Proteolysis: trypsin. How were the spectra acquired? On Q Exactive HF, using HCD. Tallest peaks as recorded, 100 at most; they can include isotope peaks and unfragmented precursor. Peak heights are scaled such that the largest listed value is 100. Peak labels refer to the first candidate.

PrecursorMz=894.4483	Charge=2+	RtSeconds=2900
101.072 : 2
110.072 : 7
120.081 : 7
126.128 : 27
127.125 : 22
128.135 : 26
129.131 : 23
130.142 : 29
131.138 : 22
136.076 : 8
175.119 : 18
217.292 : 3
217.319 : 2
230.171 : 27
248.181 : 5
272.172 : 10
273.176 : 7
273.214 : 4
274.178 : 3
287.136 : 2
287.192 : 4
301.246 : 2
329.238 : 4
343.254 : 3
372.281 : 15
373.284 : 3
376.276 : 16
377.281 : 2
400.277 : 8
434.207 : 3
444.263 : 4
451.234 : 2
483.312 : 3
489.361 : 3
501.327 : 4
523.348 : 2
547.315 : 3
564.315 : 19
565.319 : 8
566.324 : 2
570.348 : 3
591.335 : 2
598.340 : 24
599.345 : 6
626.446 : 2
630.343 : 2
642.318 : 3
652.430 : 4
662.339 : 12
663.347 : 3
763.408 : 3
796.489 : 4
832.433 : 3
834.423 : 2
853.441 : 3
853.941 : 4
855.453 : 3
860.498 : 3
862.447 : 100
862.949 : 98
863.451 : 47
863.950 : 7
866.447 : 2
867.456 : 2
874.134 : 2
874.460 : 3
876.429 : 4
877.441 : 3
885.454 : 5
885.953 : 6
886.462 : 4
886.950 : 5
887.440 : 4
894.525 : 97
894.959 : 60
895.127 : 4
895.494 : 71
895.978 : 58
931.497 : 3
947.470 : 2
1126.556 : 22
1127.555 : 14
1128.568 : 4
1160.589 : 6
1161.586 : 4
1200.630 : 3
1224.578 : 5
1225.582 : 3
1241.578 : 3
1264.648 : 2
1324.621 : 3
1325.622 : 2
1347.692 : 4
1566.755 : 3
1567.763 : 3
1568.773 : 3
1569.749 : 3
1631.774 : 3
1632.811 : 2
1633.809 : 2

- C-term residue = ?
  Arginine, R.

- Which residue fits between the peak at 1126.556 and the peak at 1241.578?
  Difference 115.022, in line with asparagine (N) with deamidation (residue mass 115.027).

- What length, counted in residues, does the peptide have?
  Its length is 13 residues.

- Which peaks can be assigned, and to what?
  175.119 y1 +R, 451.234 y3 +FE, 564.315 y4 +I, 1126.556 y9, 1241.578 y10 +N(+0.98), 287.192 b1 +(+229.16)-G, 400.277 b2 +I, 547.315 b3 +M(+15.99), 662.339 b4 +N(+0.98), 1224.578 b9, 287.136 y2-NH3, 434.207 y3-NH3, 1324.621 y11-CH4SO, 483.312 b3-CH4SO, 598.340 b4-CH4SO, 1160.589 b9-CH4SO, 372.281 a2, 862.447 precursor-CH4SO²⁺, 120.081 imm(F), 230.171 tag ion, 126.128 reporter, 127.125 reporter, 128.135 reporter, 129.131 reporter, 130.142 reporter, 131.138 reporter, 373.284 a2 13C, 565.319 y4 13C, 566.324 y4 13C2, 599.345 b4-CH4SO 13C, 663.347 b4 13C, 862.949 precursor-CH4SO²⁺ 13C, 863.451 precursor-CH4SO²⁺ 13C2, 863.950 precursor-CH4SO²⁺ 13C3, 1127.555 y9 13C, 1128.568 y9 13C2, 1161.586 b9-CH4SO 13C, 1225.582 b9 13C, 1325.622 y11-CH4SO 13C

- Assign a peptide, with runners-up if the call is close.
  (+229.16)-GIM(+15.99)N(+0.98)SFVNDIFER, probability 0.99

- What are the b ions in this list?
  b1, b2, b3, b4 and b9.